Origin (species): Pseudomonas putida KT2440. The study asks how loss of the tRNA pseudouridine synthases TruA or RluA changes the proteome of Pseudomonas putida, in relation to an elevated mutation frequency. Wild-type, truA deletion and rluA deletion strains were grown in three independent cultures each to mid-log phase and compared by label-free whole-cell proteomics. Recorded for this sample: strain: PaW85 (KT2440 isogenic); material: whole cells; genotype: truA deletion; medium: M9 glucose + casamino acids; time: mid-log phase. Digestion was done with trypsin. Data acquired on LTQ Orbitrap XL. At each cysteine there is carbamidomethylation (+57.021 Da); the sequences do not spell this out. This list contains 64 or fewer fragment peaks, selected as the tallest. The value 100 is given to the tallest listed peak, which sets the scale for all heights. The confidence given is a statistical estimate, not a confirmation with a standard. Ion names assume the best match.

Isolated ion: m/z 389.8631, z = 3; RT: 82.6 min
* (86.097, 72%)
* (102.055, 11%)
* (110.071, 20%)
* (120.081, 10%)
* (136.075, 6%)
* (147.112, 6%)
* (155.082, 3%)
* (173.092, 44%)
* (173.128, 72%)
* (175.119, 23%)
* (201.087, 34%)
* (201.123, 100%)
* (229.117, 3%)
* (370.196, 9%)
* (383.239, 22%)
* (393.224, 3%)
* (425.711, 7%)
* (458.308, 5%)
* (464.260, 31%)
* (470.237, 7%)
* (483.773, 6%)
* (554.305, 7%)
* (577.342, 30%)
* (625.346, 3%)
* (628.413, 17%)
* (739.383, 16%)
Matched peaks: immonium L/I at 86.097 | immonium E at 102.055 | immonium H at 110.071 | internal AE-CO at 173.092 | y1+ at 175.119 | internal AE at 201.087 | a2+ at 201.123 | b2+ at 229.117 | y6++ at 370.196 | y7-H2O++ at 425.711 | y8++ at 470.237 | y4+ at 554.305 | y5+ at 625.346 | y6+ at 739.383
Candidates:
#1 DLAENAEHLR (confidence 0.99)
Elemental formula: C48H78N16O18; Monoisotopic mass: 1166.5680 Da; Share of listed intensity explained: 63%; Neutral mass: 1166.567 Da